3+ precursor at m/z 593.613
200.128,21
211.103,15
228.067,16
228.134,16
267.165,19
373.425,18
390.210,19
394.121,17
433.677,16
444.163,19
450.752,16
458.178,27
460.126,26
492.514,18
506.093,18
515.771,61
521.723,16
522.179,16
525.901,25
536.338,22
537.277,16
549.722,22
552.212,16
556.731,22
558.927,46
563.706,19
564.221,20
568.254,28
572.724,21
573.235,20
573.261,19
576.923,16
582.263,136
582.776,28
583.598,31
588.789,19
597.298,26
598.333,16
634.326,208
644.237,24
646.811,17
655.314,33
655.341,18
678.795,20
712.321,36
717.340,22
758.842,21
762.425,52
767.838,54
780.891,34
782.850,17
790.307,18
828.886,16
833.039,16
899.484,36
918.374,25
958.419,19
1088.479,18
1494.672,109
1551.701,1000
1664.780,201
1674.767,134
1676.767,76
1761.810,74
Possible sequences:
  NLGADDYMHKPFSQR [99%]
PTMs: none; Monoisotopic mass: 1777.8206 Da; Matched intensity: 58%; Bonds covered: 11 of 14; Source protein: Two-component response regulator chvI (chvI, A0A0H3C437); Cleavage: one end was not made by the enzyme; Residues the ladder does not order: S13-R15
Fragment assignments:
ion	m/z
y3	390.210
y4	537.277
y5	634.326
y6	762.425
y7	899.484
y8²⁺	515.771
y9²⁺	597.298
y11²⁺	712.321
y12	1494.672
y13	1551.701
y14	1664.780
b2	228.134
b10²⁺	573.261
y9-NH3²⁺	588.789
y13-NH3²⁺	767.838

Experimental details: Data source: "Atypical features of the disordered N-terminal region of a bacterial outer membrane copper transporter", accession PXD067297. The sample comes from Caulobacter vibrioides NA1000. Sample conditions: strain: NA1000; medium: PYE. Digestion protease: trypsin. The data come from timsTOF Pro.